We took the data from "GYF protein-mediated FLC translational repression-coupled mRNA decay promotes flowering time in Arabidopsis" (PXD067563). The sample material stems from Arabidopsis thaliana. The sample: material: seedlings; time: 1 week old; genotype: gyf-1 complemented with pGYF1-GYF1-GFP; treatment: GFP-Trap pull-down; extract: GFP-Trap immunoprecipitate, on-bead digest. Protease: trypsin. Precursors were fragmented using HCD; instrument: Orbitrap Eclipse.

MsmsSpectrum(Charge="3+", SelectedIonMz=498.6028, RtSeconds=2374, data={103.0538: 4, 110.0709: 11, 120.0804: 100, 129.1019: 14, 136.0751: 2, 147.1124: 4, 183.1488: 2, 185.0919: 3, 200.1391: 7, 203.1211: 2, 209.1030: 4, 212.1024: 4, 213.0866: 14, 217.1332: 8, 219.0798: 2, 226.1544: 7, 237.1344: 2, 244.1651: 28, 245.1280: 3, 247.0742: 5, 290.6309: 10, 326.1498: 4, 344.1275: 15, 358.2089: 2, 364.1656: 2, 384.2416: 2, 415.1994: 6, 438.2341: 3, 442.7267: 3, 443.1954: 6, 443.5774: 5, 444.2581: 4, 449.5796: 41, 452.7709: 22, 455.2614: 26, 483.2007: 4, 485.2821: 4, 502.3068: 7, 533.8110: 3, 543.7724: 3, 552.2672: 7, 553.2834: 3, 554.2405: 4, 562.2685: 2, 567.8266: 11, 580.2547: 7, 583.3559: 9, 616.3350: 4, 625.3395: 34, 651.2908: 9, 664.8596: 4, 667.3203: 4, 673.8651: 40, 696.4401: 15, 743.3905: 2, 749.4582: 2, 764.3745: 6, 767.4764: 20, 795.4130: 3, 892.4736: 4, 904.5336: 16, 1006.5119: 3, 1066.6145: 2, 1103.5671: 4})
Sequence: FPDMVHALKPNPK
Probability: 0.99
PTMs: none
Formula: C69H108N18O17S
Mass error: +0.3 ppm
Matched intensity: 83%
Backbone bonds with an ion: 12 of 12
Peak identities:
y1+ 147.1124
y2+ 244.1651
y3+ 358.2089
y4+ 455.2614
y5+ 583.3559
y6+ 696.4401
y7+ 767.4764
y7++ 384.2416
y8+ 904.5336
y8++ 452.7709
y9++ 502.3068
y10++ 567.8266
y11++ 625.3395
y12++ 673.8651
y12+++ 449.5796
b2+ 245.1280
b6++ 364.1656
y1-H2O+ 129.1019
y2-H2O+ 226.1544
y4-NH3+ 438.2341
y8-NH3++ 444.2581
y11-H2O++ 616.3350
y12-H2O++ 664.8596
a2+ 217.1332
int(PD-CO) 185.0919
int(HA) 209.1030
int(PN) 212.1024
int(PD) 213.0866
int(DM-CO) 219.0798
int(VH) 237.1344
int(DM) 247.0742
int(PDM) 344.1275
int(PDMV) 443.1954
int(DMVH) 483.2007
int(PDMVH) 580.2547
int(PDMVHA) 651.2908
immonium H 110.0709
immonium F 120.0804